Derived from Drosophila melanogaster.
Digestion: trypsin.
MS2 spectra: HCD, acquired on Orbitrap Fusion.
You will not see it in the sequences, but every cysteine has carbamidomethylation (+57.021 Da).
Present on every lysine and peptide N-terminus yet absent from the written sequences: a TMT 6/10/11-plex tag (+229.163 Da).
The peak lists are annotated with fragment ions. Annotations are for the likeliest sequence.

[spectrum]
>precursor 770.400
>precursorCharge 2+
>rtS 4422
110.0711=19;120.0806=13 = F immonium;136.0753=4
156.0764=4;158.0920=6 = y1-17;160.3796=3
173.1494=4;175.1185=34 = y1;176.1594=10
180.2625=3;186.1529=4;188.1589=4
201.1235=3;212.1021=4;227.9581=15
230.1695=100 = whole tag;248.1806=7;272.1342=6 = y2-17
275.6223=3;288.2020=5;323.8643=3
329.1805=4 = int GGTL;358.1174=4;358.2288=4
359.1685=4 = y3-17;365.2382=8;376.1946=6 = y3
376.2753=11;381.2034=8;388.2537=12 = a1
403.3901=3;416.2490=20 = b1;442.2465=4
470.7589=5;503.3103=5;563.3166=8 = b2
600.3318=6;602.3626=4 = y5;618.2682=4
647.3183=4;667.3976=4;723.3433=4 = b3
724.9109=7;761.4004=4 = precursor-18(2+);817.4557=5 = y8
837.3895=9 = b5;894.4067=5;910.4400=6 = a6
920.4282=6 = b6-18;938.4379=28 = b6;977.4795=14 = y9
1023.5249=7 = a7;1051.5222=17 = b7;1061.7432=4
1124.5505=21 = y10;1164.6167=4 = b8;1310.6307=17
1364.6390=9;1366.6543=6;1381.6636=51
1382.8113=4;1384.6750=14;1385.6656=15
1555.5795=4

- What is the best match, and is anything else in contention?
  WFCGGTLISNR (confidence 99%)

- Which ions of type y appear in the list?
  y1, y3, y5, y8, y9 and y10.